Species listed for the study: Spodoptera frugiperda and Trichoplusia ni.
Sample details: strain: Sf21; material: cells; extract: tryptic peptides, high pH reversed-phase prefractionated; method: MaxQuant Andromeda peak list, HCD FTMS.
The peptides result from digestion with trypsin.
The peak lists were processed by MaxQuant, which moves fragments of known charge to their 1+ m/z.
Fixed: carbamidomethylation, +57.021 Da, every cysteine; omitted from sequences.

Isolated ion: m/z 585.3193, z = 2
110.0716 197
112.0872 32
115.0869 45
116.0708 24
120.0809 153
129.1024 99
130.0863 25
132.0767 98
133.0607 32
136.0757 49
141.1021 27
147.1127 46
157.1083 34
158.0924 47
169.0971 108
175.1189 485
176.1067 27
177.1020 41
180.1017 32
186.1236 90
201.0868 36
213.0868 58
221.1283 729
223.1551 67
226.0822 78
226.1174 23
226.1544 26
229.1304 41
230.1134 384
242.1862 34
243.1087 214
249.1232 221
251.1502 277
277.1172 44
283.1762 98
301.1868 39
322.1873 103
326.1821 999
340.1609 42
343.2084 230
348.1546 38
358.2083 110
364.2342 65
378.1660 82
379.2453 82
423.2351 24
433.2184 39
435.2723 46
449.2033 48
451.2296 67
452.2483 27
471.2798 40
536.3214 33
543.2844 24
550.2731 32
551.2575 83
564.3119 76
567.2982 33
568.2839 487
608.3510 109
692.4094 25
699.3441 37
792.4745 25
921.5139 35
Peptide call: TFEALHLKPN - 99%
Calculated mass: 1168.6241 Da
Precursor mass error: -0.0 ppm
Backbone bonds with an ion: 8 of 9
Peptide ends: one end was not made by the enzyme
Residues whose order the peaks leave open: T1-F2
What each peak is:
110.0716 197 H immonium
112.0872 32 none
115.0869 45 none
116.0708 24 none
120.0809 153 F immonium
129.1024 99 none
130.0863 25 none
132.0767 98 none
133.0607 32 y1+
136.0757 49 none
141.1021 27 none
147.1127 46 none
157.1083 34 none
158.0924 47 none
169.0971 108 none
175.1189 485 none
176.1067 27 none
177.1020 41 none
180.1017 32 none
186.1236 90 none
201.0868 36 none
213.0868 58 y2-NH3+
221.1283 729 a2+
223.1551 67 none
226.0822 78 none
226.1174 23 none
226.1544 26 none
229.1304 41 none
230.1134 384 y2+
242.1862 34 none
243.1087 214 none
249.1232 221 b2+
251.1502 277 none
277.1172 44 none
283.1762 98 none
301.1868 39 none
322.1873 103 int ALH
326.1821 999 none
340.1609 42 none
343.2084 230 none
348.1546 38 int FEA
358.2083 110 y3+
364.2342 65 int LHL
378.1660 82 b3+
379.2453 82 int HLK
423.2351 24 none
433.2184 39 none
435.2723 46 int ALHL
449.2033 48 b4+
451.2296 67 int EALH
452.2483 27 none
471.2798 40 none
536.3214 33 none
543.2844 24 none
550.2731 32 none
551.2575 83 none
564.3119 76 none
567.2982 33 none
568.2839 487 none
608.3510 109 y5+
692.4094 25 none
699.3441 37 b6+
792.4745 25 y7+
921.5139 35 y8+